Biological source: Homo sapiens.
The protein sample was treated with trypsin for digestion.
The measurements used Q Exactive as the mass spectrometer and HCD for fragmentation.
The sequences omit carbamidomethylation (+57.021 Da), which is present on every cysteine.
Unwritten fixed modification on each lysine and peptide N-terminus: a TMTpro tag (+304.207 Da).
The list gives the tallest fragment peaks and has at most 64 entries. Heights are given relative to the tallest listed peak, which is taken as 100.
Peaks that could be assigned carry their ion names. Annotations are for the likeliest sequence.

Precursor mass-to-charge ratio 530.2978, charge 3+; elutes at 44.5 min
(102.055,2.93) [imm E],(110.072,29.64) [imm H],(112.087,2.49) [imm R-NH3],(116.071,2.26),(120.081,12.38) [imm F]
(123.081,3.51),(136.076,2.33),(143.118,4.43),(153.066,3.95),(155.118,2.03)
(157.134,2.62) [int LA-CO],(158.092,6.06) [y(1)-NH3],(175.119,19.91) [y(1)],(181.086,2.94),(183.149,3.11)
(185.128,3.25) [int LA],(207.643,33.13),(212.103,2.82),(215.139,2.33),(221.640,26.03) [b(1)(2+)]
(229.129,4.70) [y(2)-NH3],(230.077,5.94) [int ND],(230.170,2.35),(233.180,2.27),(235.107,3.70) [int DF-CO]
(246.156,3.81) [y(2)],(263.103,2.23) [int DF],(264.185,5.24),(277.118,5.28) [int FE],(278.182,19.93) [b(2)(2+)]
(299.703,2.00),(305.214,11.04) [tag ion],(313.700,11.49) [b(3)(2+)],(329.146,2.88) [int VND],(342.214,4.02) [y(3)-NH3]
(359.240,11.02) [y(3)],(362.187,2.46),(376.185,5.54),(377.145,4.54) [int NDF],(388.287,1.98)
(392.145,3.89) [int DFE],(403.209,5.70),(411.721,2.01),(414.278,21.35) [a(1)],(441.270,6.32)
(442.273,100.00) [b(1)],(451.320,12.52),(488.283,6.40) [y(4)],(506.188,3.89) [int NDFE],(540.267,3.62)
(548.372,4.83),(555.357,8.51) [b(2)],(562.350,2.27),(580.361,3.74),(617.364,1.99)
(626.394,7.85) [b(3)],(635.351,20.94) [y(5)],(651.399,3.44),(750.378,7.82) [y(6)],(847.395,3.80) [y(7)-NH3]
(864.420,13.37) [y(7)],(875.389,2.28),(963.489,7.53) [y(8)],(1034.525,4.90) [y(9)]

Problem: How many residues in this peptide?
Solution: Residues: 11.

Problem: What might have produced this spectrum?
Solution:
* HLAVNDFELAR	0.99